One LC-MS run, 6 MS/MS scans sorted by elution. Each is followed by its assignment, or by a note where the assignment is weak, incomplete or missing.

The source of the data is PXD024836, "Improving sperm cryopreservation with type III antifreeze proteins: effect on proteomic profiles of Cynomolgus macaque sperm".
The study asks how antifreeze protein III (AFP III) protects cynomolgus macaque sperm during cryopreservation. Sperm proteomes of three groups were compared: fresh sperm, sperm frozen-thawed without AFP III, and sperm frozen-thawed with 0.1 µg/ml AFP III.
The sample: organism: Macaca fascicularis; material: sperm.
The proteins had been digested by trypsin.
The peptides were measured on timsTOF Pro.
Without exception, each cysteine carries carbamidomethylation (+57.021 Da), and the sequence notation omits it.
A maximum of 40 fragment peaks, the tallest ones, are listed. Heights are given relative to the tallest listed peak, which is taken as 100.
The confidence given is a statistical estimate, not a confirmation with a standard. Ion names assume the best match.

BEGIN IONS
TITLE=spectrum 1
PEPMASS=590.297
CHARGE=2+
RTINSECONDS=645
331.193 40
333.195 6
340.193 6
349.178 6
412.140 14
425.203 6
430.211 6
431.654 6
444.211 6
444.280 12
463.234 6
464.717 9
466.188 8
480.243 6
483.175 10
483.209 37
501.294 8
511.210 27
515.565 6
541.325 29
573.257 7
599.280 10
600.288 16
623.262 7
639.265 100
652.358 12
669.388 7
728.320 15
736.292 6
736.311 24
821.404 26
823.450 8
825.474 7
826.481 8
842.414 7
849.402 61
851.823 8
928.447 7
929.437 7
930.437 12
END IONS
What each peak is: b6 (639.265), b8 (849.402), y3 (331.193), y5 (541.325), b5 (511.210), a8 (821.404), b7 (736.311), b4 (412.140), y4 (444.280), y6-NH3 (652.358), b9-NH3 (929.437), b9-H2O (928.447), y8 (825.474), y6 (669.388)
Proposed peptides:
#1 QD[Dehydrated]EGVQPLPSK: 50%
#2 QDE[Dehydrated]GVQPLPSK: 40%
The doubt is over which residue is modified.
Observed mass: 1178.579 Da

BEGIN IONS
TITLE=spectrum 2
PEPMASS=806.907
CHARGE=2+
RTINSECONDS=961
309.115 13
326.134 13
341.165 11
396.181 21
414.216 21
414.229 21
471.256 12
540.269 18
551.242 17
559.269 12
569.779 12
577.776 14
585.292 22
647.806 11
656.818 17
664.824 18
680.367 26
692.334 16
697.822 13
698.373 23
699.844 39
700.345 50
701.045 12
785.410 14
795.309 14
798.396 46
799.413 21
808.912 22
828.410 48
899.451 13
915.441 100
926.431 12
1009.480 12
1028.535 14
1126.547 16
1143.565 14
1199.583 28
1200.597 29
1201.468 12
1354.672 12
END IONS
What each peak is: y9 (915.441), y14++ isotope (700.345), y8 (828.410), parent-NH3++ (798.396), y14++ (699.844), y12 isotope (1200.597), y12 (1199.583), b7-H2O (680.367), b7 (698.373), b6 (585.292), b4 (414.229), y10 (1028.535), b8 (785.410), b9 (899.451), b5 (471.256)
Proposed peptides:
#1 TIAQGNLSNT[Dehydrated]DVQAAK: 20%
#2 TIAQGNLSNTD[Dehydrated]VQAAK: 15%
The doubt is over which residue is modified.
Observed mass: 1611.799 Da

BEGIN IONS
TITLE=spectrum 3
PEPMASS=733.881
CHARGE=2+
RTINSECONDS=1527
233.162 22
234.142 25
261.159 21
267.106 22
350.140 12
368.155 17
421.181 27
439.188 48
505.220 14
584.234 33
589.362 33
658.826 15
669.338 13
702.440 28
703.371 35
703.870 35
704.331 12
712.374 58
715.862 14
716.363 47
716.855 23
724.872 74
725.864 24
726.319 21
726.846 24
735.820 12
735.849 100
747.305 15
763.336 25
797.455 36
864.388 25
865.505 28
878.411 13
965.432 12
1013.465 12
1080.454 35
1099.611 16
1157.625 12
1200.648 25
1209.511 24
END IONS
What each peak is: parent-H2O++ (724.872), b4 (439.188), b5-H2O (584.234), y5 (589.362), y7 (865.505), y6 (702.440), b4-H2O (421.181), y2 (234.142), y10 (1200.648), b2 (267.106), b3 (368.155), y9 (1099.611), b6-H2O (747.305), b7 (878.411), b3-H2O (350.140)
Proposed peptides:
#1 EHTAYYIK[Carbamyl]ALSK: 90%
Mods: carbamylation on K8; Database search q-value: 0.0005; Observed mass: 1465.747 Da

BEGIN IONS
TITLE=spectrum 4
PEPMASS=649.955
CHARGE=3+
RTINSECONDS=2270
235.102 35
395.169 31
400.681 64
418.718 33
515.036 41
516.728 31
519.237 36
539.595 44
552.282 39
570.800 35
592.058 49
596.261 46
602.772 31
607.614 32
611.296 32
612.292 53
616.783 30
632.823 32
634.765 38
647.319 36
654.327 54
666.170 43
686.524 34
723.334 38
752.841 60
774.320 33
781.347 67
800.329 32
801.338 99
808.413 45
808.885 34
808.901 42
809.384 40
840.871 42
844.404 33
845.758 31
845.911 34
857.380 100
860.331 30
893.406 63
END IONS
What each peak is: y15++ (857.380), y5 (596.261), y15-H3PO4++ (808.413), b5 (552.282), y13-H3PO4++ (723.334), y11++ (634.765)
Proposed peptides:
#1 YALGFQHALS[Phospho]PSTSTCK: 50%
#2 YALGFQHALSPS[Phospho]TSTCK: 5%
The doubt is over which residue is modified.
Observed mass: 1946.843 Da

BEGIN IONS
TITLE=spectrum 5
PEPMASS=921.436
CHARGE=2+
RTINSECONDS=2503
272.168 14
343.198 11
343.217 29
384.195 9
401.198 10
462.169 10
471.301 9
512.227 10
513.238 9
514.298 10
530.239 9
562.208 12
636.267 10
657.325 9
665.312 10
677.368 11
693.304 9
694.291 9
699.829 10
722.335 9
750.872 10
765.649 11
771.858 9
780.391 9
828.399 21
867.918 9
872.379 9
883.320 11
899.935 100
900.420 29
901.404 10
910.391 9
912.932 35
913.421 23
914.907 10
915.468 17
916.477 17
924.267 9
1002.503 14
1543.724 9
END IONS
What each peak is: parent-NH3++ (912.932), y13++ (828.399), y7 isotope (916.477), y7 (915.468), y2 (272.168), y8 (1002.503), y3 (343.198), y5 (677.368), b5-H2O (512.227), y4 (514.298), b4 (401.198), y12++ (771.858), b5 (530.239), b6 (693.304)
Proposed peptides:
#1 ADLTEYFSTHYK[Carbamyl]APR: 80%
Observed mass: 1840.857 Da

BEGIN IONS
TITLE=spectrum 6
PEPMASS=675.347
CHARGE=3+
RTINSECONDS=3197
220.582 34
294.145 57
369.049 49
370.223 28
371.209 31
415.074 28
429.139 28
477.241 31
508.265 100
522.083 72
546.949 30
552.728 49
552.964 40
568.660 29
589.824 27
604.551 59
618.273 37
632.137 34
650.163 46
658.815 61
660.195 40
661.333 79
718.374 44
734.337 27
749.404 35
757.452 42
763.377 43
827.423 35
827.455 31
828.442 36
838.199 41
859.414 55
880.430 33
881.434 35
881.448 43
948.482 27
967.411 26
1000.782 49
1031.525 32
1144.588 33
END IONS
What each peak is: y4 (508.265), b6-H2O++ (294.145), b7 (718.374), b15++ (827.423), y7 isotope (881.434), y6 (749.404), b11 (1144.588), y7 (880.430), b10 (1031.525), int. LEPH (477.241), y3 (371.209), y16++ (948.482)
Proposed peptides:
#1 GALEPHINAQIMQLHHSK: 90%
Mods: none; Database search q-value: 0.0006; Observed mass: 2023.019 Da